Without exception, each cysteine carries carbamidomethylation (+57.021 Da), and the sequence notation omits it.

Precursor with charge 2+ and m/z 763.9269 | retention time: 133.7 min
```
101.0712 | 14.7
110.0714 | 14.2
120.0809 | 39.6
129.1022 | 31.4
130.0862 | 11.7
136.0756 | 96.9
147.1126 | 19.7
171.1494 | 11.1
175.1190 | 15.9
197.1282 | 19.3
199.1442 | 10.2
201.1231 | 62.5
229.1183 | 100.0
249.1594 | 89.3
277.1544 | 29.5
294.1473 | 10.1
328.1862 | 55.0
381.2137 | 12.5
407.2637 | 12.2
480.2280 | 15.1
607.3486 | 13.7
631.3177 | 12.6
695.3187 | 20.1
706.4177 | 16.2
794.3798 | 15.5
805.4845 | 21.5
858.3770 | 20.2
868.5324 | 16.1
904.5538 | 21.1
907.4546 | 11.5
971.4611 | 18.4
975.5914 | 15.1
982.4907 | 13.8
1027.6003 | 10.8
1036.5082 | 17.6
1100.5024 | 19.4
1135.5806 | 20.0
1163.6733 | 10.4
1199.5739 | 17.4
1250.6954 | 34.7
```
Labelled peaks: F immonium = 120.0809; y1-H2O = 129.1022; y1-NH3 = 130.0862; Y immonium = 136.0756; y1 = 147.1126; int(VV-CO) = 171.1494; int(VV) = 199.1442; int(LS) = 201.1231; a2 = 249.1594; b2 = 277.1544; y3 = 407.2637; y5 = 607.3486; y6 = 706.4177; y7 = 805.4845; y8 = 904.5538; y9 = 975.5914; y11 = 1163.6733; y12 = 1250.6954
Likeliest peptide: YLSSTAVVVAEFLK 0.99
PTMs: none
Formula: C72H115N15O21
Calculated mass: 1525.8392 Da
Matched intensity: 54%
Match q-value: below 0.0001
Probable co-eluting peptide: DLVVELYSQWM(ox)K/2 at m/z 763.88, with b2 = 229.1183; y2 = 294.1473; b3 = 328.1862; y3 = 480.2280; y5 = 695.3187; y9 = 1199.5739

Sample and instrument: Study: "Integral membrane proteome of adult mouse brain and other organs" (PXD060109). Species: Mus musculus. Protease used: trypsin.